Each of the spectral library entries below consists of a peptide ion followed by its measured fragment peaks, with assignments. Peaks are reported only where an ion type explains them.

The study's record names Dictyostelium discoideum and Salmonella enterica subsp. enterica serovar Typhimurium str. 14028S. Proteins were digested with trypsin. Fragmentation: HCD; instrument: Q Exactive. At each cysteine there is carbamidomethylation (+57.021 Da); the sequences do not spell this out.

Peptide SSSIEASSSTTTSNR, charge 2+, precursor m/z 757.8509
173.128:20.1 <SI-CO internal>
175.071:9.2 <b2>
175.118:6.6 <y1>
201.122:8.1 <SI internal>
215.137:4.1 <IE-CO internal>
243.133:6.5 <IE internal>
244.092:51.4 <b3-H2O>
262.102:21.4 <b3>
312.154:7.1 <SIE-H2O internal>
330.164:7.1 <SIE internal>
357.176:27.3 <b4-H2O>
376.191:17.5 <y3>
401.202:4.5 <SIEA internal>
477.240:8.4 <y4>
578.285:15.9 <y5>
679.334:9.0 <y6>
766.359:29.4 <y7>
853.396:56.8 <y8>
922.413:6.2 <y9-H2O>
940.429:91.9 <y9>
1011.466:100.0 <y10>
1123.485:5.4 <y11-NH3>
1140.510:99.0 <y11>
1253.577:8.7 <y12>
Confidence: very high

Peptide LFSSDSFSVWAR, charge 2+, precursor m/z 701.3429
120.081:100.0 <F immonium>
159.091:6.6 <W immonium>
175.119:15.6 <y1>
207.112:6.4 <FS-CO internal>
233.164:89.8 <a2>
235.107:9.6 <FS internal>
246.155:6.7 <y2>
261.159:30.4 <b2>
348.190:7.2 <b3>
415.206:4.9 <y3-NH3>
432.233:17.6 <y3>
531.300:6.8 <y4>
618.334:20.2 <y5>
748.373:9.2 <y6-NH3>
765.402:13.8 <y6>
852.432:39.2 <y7>
967.462:17.3 <y8>
1054.490:30.7 <y9>
1123.502:2.5 <y10-H2O>
1141.524:88.2 <y10>
1288.579:8.1 <y11>
Confidence: very high

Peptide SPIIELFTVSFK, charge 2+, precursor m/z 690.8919
120.081:69.1 <F immonium>
147.113:29.8 <y1>
157.097:65.6 <a2>
183.148:22.2 <PI-CO internal>
185.091:97.4 <b2>
187.106:19.3 <VS internal>
201.123:16.6 <TV internal>
211.143:15.6 <PI internal>
298.175:100.0 <b3>
381.211:67.9 <y3>
841.467:24.9 <y7>
970.511:76.0 <y8>
1083.596:75.5 <y9>
1196.672:27.2 <y10>
Confidence: very high

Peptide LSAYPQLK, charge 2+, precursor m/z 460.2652
101.071:8.4 <Q immonium>
129.102:32.1 <y1-H2O>
130.086:12.9 <y1-NH3>
136.075:46.5 <Y immonium>
147.112:30.8 <y1>
173.128:54.6 <a2>
183.112:20.3 <b2-H2O>
201.123:41.6 <b2>
226.118:41.9 <PQ internal>
242.186:2.8 <y2-H2O>
254.149:17.1 <b3-H2O>
260.197:23.9 <y2>
339.201:19.4 <PQL internal>
389.180:3.9 <YPQ internal>
467.295:3.1 <y4-H2O>
485.307:100.0 <y4>
648.371:19.6 <y5>
719.403:27.7 <y6>
806.440:44.7 <y7>
Confidence: very high